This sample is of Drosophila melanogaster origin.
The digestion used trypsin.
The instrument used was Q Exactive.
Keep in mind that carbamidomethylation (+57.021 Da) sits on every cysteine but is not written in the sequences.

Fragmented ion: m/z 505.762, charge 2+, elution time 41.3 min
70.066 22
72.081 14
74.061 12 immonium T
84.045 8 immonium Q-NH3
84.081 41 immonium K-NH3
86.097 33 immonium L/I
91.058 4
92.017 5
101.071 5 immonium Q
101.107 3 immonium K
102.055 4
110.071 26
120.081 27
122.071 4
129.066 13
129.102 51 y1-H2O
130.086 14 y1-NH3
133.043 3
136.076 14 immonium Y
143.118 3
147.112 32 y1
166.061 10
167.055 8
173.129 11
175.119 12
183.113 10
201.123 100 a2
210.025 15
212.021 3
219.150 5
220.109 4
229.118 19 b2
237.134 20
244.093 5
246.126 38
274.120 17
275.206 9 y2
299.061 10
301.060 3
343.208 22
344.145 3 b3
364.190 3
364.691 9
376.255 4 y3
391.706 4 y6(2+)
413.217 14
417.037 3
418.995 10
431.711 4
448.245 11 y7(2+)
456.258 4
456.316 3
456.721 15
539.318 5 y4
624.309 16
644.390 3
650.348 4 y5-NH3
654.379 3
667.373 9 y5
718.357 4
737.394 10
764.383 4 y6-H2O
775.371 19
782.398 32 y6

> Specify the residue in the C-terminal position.
That is lysine (K).

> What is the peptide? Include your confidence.
DLDQYTKK [99%]

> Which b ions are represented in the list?
b2 and b3.